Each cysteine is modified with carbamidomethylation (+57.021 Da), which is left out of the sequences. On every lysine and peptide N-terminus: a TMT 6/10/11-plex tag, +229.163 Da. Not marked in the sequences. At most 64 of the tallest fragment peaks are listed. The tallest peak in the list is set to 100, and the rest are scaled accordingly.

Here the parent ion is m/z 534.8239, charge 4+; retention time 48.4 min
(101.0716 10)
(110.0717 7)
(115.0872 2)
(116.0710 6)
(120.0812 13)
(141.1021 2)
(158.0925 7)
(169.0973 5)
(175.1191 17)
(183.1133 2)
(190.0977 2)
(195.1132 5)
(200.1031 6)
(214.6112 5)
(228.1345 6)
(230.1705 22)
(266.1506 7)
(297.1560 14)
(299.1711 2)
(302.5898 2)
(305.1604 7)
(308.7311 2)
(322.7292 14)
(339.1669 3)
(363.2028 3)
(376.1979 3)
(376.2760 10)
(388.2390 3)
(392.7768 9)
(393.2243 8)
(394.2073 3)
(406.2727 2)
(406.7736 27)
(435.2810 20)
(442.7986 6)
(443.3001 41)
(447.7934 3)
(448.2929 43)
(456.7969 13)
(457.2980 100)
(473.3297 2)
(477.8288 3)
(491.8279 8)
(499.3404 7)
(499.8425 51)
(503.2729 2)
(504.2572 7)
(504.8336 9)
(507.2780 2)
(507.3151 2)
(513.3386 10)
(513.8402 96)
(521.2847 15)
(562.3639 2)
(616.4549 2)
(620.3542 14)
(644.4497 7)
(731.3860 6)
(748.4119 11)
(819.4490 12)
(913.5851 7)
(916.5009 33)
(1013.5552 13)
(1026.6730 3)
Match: GKPATLPPPAQVQAFR, probability 99%
Chemical formula: C93[13C]8H164N24[15N]2O24 | Mass error: +2.1 ppm | Backbone bonds with an ion: 12 of 15 | From protein: Myomesin-3 (Myom3, A2ABU4) | Protein positions: 598-613 | Measured neutral mass: 2135.266 Da
Fragment ions: y1 (175.1191) | y3 (393.2243) | y4 (521.2847) | y5 (620.3542) | y6 (748.4119) | y7 (819.4490) | y8 (916.5009) | y9 (1013.5552) | y9 2+ (507.2780) | b2 (644.4497) | b2 2+ (322.7292) | b4 2+ (406.7736) | b5 (913.5851) | b5 2+ (457.2980) | b6 (1026.6730) | b6 2+ (513.8402) | b7 2+ (562.3639) | y1-NH3 (158.0925) | y2-NH3 (305.1604) | y3-NH3 (376.1979) | y4-H2O (503.2729) | y4-NH3 (504.2572) | y6-NH3 (731.3860) | b5-H2O 2+ (448.2929) | b6-H2O 2+ (504.8336) | a2 (616.4549) | int(PA-CO) (141.1021) | int(PA) (169.0973) | int(PP) (195.1132) | int(AQ) (200.1031) | int(QV) (228.1345) | int(PPA) (266.1506) | int(PAQ) (297.1560) | int(AQV) (299.1711) | int(PPPA) (363.2028) | int(PPAQ) (394.2073) | Q immonium (101.0716) | F immonium (120.0812) | whole tag (230.1705)

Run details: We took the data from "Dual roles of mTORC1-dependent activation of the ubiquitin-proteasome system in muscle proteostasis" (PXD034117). This one is from Mus musculus. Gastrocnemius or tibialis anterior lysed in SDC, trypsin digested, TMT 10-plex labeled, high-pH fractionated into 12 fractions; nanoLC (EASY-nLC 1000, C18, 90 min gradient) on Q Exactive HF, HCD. Sample conditions: material: skeletal muscle. Proteins were subjected to digestion with trypsin. The spectra were recorded on Q Exactive HF.